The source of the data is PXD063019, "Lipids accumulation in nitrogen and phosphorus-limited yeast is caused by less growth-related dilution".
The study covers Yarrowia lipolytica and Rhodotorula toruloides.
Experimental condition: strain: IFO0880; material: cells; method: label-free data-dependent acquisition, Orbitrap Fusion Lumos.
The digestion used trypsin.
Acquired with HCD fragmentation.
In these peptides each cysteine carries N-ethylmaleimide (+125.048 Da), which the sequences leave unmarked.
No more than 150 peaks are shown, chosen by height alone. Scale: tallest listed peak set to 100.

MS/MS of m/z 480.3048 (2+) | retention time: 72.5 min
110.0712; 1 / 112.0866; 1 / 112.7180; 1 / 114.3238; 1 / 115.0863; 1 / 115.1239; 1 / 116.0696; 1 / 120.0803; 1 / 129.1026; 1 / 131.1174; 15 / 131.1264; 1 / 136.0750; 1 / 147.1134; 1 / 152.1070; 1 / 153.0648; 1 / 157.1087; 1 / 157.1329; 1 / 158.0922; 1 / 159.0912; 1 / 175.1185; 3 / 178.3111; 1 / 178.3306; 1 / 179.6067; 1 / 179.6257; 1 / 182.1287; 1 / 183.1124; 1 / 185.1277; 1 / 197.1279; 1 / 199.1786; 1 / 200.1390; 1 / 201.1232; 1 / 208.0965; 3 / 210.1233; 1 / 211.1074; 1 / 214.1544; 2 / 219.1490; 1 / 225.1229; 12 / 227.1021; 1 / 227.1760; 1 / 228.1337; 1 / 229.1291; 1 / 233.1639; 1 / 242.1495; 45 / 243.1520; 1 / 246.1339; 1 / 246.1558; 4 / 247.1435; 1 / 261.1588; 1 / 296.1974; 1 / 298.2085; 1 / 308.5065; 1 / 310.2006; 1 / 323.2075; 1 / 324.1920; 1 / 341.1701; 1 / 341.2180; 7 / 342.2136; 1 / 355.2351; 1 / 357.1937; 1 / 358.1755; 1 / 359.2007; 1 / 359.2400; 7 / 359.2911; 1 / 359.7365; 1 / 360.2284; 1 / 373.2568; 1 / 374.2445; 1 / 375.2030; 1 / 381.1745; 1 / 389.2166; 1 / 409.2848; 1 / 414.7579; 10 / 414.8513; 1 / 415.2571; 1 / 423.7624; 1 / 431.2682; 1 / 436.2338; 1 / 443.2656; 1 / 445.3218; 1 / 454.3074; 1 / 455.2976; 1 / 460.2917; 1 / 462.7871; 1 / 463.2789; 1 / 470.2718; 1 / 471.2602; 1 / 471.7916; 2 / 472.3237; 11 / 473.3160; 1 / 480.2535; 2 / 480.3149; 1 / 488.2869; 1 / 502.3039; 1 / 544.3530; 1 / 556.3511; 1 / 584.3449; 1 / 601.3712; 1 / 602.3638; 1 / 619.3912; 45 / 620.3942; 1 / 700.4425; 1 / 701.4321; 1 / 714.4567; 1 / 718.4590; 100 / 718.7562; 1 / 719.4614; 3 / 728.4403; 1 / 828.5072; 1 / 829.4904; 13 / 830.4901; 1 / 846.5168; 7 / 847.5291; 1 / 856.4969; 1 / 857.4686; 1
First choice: LQVFLLAR - 99%
PTMs: none | Calculated monoisotopic mass: 958.5964 Da | Neutral mass: 958.595 Da | Stretches of unproven order: none
Peak annotations: 718.4590 y6, 619.3912 y5, 242.1495 b2, 829.4904 y7-NH3, 225.1229 b2-NH3, 472.3237 y4, 846.5168 y7, 359.2400 y3, 341.2180 b3, 246.1558 y2, 175.1185 y1, 719.4614 y6 13C, 471.7916 p-NH3^2+, 214.1544 a2, 120.0803 imm(F), 423.7624 y7^2+, 360.2284 internal-VFL, 471.2602 b4-NH3, 247.1435 internal-VF, 342.2136 y3-NH3, 200.1390 internal-QV-CO, 219.1490 internal-VF-CO, 228.1337 internal-QV, 310.2006 y5^2+, 620.3942 y5 13C, 488.2869 b4, 261.1588 internal-FL, 701.4321 y6-NH3, 584.3449 b5-NH3, 324.1920 b3-NH3, 229.1291 y2-NH3, 601.3712 b5, 602.3638 y5-NH3, 374.2445 internal-FLL, 460.2917 a4, 233.1639 internal-FL-CO, 375.2030 internal-QVF, 830.4901 y7-NH3 13C, 455.2976 y4-NH3, 243.1520 b2 13C, 158.0922 y1-NH3, 359.7365 y6^2+, 323.2075 b3-H2O, 227.1760 internal-LL, 157.1087 y1-H2O, 714.4567 b6, 185.1277 internal-LA, 470.2718 b4-H2O, 112.0866 imm(R-NH3), 157.1329 internal-LA-CO, 199.1786 internal-LL-CO